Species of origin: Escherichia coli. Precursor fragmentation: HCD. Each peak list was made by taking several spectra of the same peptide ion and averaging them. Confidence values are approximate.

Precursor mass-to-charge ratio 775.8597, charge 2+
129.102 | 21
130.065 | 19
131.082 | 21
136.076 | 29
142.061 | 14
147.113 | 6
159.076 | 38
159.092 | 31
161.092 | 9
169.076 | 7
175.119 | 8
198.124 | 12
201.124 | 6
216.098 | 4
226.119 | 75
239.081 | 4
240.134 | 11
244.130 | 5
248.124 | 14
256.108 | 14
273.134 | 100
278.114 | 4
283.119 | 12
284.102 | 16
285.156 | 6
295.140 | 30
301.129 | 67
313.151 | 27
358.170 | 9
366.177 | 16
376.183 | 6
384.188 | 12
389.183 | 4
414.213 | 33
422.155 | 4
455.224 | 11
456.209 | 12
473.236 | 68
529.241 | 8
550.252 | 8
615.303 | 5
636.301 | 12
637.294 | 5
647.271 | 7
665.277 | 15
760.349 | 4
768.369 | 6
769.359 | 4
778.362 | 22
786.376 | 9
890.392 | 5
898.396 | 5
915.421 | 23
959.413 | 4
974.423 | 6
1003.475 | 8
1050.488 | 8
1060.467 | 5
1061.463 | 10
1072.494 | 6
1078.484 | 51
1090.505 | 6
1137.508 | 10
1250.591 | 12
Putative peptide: NWIDKEEYPQSAA
Probability: 99%
Elemental formula: C69H99N17O24; Theoretical neutral mass: 1549.7049 Da; Stretches of unproven order: N1-W2, K5-E6
Interpreted peaks: 161.092 [y2 +AA]; 248.124 [y3 +S]; 376.183 [y4 +Q]; 473.236 [y5 +P]; 636.301 [y6 +Y]; 1137.508 [y10]; 1250.591 [y11 +I]; 301.129 [b2 +NW]; 414.213 [b3 +I]; 529.241 [b4 +D]; 786.376 [b6 +KE]; 915.421 [b7 +E]; 1078.484 [b8 +Y]; 358.170 [y4-H2O]; 455.224 [y5-H2O]; 456.209 [y5-NH3]; 283.119 [b2-H2O]; 284.102 [b2-NH3]; 768.369 [b6-H2O]; 769.359 [b6-NH3]; 898.396 [b7-NH3]; 1060.467 [b8-H2O]; 1061.463 [b8-NH3]; 273.134 [a2]; 1050.488 [a8]; 131.082 [SA-CO internal]; 159.076 [SA internal]; 198.124 [PQ-CO internal]; 216.098 [QS internal]; 226.119 [PQ internal]; 244.130 [DK internal]; 295.140 [PQS-H2O internal]; 313.151 [PQS internal]; 384.188 [PQSA internal]; 389.183 [YPQ internal]; 422.155 [EEY internal]; 550.252 [KEEY internal]; 136.076 [immonium Y]; 159.092 [immonium W]; 637.294 [y6 isotope]